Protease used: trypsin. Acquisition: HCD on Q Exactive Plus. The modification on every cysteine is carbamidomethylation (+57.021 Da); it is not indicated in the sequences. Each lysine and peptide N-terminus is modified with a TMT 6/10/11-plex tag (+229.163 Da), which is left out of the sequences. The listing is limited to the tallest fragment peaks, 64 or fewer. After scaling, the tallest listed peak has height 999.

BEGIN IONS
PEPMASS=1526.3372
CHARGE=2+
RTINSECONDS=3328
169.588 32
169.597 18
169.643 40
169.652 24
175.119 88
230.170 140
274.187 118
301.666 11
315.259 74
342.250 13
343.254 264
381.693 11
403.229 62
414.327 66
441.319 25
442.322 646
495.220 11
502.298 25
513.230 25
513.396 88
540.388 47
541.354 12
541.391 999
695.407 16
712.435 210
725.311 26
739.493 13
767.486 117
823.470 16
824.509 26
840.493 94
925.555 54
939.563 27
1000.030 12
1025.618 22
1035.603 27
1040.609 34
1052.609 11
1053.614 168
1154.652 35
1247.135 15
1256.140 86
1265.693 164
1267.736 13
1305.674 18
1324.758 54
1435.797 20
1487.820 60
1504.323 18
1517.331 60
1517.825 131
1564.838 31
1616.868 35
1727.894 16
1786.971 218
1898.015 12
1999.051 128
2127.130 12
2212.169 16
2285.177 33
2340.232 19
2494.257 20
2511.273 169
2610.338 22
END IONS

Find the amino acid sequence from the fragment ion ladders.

Charge 2+ and m/z 1526.3372 put the neutral mass of the precursor at 3050.660 Da.

For the y series, read from the C-terminus and start from water plus a proton (19.018):
y1 175.119: +156.101 = R
y2 274.187: +99.068 = V
y3 403.229: +129.042 = E
y4 502.298: +99.069 = V
y6 712.435: +210.137 = possibly L/I + P (order not shown)
y7 840.493: +128.058 = Q
y8 939.563: +99.070 = V
y9 1040.609: +101.046 = T
y10 1154.652: +114.043 = N
y11 1267.736: +113.084 = L/I
y12 1324.758: +57.022 = G
y13 1487.820: +163.062 = Y
y14 1616.868: +129.048 = E
y16 1786.971: +170.103 = possibly A + V, or G + L/I (order not shown)
y18 1999.051: +212.080 = possibly D + P (order not shown)
y ion 2285.177: +286.126 = residues left unassigned
y ion 2511.273: +226.096 = possibly E + P (order not shown)
y ion 2610.338: +99.065 = V
Gap from the last y ion to MH+: 441.33 = possibly L/I + V, after taking off the terminal +229.16 (order not shown)

The b series goes from the N-terminus, and its starting value is a proton (1.007):
b1 343.254: +342.247 = L/I with the terminal +229.16
b2 442.322: +99.068 = V
b3 541.391: +99.069 = V
b5 767.486: +226.095 = possibly E + P (order not shown)
b6 824.509: +57.023 = G
b7 925.555: +101.046 = T
b8 1053.614: +128.059 = Q
b10 1265.693: +212.079 = possibly D + P (order not shown)
b12 1435.797: +170.104 = possibly A + V, or G + L/I (order not shown)
b13 1564.838: +129.041 = E
b14 1727.894: +163.056 = Y
b16 1898.015: +170.121 = possibly A + V, or G + L/I (order not shown)
b ion 2212.169: +314.154 = possibly Q + W (order not shown)
b ion 2340.232: +128.063 = Q

So far the sequence reads LVV[226.095]GTQ[212.079][170.104]EYGLNTVQ[210.137]VEVR, with masses in place of the unread parts. Each L may be isoleucine.

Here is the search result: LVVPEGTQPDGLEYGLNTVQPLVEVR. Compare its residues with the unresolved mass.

- PE: calculated 226.095, observed 226.095
- PD: calculated 212.080, observed 212.079
- GL: calculated 170.106, observed 170.104
- PL: calculated 210.137, observed 210.137
The peptide's calculated mass is 3050.649 Da.

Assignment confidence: high, 99%
Peak identities: 175.119 y1; 230.170 tag ion; 274.187 y2; 315.259 a1; 343.254 b1; 403.229 y3; 414.327 a2; 442.322 b2; 502.298 y4; 513.230 int PEGTQ; 513.396 a3; 541.391 b3; 695.407 y6-NH3; 712.435 y6; 739.493 a5; 767.486 b5; 823.470 y7-NH3; 824.509 b6; 840.493 y7; 925.555 b7; 939.563 y8; 1000.030 y18²⁺; 1025.618 a8; 1035.603 b8-H2O; 1040.609 y9; 1053.614 b8; 1154.652 y10; 1247.135 y23-H2O²⁺; 1256.140 y23²⁺; 1265.693 b10; 1267.736 y11; 1305.674 y24²⁺; 1324.758 y12; 1435.797 b12; 1487.820 y13; 1517.331 precursor-H2O²⁺; 1517.825 precursor-NH3²⁺; 1564.838 b13; 1616.868 y14; 1727.894 b14; 1786.971 y16; 1898.015 b16; 1999.051 y18; 2212.169 b19; 2285.177 y21; 2340.232 b20; 2494.257 y23-NH3; 2511.273 y23; 2610.338 y24